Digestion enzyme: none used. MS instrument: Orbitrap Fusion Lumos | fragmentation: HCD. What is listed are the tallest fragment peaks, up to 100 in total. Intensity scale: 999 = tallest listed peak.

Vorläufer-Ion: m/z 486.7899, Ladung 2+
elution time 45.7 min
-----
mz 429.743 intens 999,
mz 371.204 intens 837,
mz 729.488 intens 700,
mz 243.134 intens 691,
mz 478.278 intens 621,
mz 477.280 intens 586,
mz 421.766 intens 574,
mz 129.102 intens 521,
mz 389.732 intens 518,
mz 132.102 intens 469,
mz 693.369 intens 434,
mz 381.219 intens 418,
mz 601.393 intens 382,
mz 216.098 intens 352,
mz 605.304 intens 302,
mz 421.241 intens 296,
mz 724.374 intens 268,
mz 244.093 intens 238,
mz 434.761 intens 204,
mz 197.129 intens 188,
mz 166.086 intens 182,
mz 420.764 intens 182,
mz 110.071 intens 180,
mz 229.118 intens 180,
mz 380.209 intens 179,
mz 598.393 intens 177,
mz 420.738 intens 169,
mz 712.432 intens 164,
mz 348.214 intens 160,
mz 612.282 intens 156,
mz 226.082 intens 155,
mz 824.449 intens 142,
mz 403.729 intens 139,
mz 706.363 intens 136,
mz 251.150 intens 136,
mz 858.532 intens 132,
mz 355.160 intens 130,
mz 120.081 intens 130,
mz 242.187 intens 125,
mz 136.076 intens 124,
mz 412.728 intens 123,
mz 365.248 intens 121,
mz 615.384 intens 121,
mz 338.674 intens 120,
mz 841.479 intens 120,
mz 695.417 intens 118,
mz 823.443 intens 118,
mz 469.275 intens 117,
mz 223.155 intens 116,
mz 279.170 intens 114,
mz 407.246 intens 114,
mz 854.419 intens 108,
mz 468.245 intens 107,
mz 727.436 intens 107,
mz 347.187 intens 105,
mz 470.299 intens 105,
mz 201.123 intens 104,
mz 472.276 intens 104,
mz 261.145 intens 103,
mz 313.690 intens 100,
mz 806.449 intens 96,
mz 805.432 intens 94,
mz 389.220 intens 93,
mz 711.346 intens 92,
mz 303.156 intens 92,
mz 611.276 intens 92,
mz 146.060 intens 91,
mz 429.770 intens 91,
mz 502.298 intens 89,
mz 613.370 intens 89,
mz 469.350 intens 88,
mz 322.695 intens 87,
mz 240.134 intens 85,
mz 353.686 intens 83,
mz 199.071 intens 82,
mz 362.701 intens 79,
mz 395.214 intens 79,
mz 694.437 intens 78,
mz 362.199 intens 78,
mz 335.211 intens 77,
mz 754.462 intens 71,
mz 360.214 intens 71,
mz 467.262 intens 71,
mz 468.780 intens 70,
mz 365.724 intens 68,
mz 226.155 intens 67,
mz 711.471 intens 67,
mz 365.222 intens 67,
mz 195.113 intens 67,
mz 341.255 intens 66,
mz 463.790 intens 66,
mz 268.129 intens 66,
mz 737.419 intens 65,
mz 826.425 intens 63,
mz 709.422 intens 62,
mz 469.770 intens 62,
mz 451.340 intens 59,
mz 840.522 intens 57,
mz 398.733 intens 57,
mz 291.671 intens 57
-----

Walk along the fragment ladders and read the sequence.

For the precursor at m/z 486.7899 in charge state 2+, the neutral mass is 971.565 Da.

y ladder (C-terminus first), start = water + proton (19.018):
y1 132.102: +113.084 = L/I
y2 261.145: +129.043 = E
y3 360.214: +99.069 = V
y5 601.393: +241.179 = a gap, perhaps K + L/I
y6 729.488: +128.095 = K
y7 858.532: +129.044 = E
What remains between the final y ion and the whole peptide (MH+)? 114.04 = N

Start at 1.007 (a proton) and follow the b series from the N-terminus:
b2 244.093: +243.086 = a gap, perhaps D + Q, or E + N, or G + W
b? 613.370: +369.277 = a gap that this step does not resolve
b? 712.432: +99.062 = V
b? 841.479: +129.047 = E
From the last b ion to the whole peptide (MH+ - H2O): 113.08 = L/I

So far the sequence reads NEK{241.179}VEL, with masses in place of the unread parts. Read L as L or I.

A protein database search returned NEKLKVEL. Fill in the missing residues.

The gap of 241.179 is LK, calculated 241.179.
The peptide's calculated mass is 971.565 Da.

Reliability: 98%
Labelled peaks:
132.102 y1
261.145 y2
360.214 y3
601.393 y5
729.488 y6
365.248 y6^2
858.532 y7
429.770 y7^2
244.093 b2
613.370 b5
712.432 b6
841.479 b7
421.241 b7^2
243.134 y2-18
470.299 y4-18
711.471 y6-18
840.522 y7-18
420.764 y7-18^2
226.082 b2-18
355.160 b3-17
467.262 b4-18
468.245 b4-17
695.417 b6-17
824.449 b7-17
412.728 b7-17^2
216.098 a2
478.278 precursor-17^2
341.255 int. LKV
469.350 int. KLKV